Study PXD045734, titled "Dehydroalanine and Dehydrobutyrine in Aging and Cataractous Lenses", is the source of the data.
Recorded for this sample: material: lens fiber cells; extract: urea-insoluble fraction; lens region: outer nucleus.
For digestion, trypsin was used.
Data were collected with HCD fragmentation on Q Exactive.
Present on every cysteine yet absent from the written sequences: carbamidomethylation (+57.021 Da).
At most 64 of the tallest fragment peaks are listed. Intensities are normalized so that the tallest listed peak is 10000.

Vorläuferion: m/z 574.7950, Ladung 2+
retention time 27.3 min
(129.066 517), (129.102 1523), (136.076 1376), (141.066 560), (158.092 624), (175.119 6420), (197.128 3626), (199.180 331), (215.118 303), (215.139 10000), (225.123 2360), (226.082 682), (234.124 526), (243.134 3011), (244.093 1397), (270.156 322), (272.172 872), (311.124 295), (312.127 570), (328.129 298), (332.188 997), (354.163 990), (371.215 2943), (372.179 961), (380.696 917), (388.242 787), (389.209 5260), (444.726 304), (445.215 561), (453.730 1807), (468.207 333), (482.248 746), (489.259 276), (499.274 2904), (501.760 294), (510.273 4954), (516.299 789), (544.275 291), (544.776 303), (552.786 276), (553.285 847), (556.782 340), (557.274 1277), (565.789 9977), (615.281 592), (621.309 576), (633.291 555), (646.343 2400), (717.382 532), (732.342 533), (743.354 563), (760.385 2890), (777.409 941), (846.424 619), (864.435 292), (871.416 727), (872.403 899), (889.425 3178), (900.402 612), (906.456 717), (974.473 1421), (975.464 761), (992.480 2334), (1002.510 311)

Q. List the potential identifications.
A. ELENFQGRR (confidence 0.99)

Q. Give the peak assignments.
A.
175.12  y(1)
388.24  y(3)
516.30  y(4)
332.19  y(5)^2
777.41  y(6)
389.21  y(6)^2
906.46  y(7)
453.73  y(7)^2
510.27  y(8)^2
243.13  b(2)
372.18  b(3)
633.29  b(5)
974.47  b(8)
158.09  y(1)-NH3
371.22  y(3)-NH3
499.27  y(4)-NH3
646.34  y(5)-NH3
760.39  y(6)-NH3
380.70  y(6)-NH3^2
889.43  y(7)-NH3
444.73  y(7)-H2O^2
445.22  y(7)-NH3^2
1002.51  y(8)-NH3
501.76  y(8)-NH3^2
225.12  b(2)-H2O
354.16  b(3)-H2O
468.21  b(4)-H2O
615.28  b(5)-H2O
215.14  a(2)
565.79  precursor-H2O^2
226.08  internal EN-H2O
244.09  internal EN
489.26  internal FQGR

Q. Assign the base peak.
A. What appears at m/z 215.139 is a(2), namely the first 2 residues (EL), charge 1+, minus CO.

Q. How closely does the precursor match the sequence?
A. +1.8 ppm, based on a calculated m/z of 574.7940.

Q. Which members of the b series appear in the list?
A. b2, b3, b5 and b8.

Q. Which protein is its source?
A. Beta-crystallin B1 (CRYBB1, P53674), residues 65 to 73.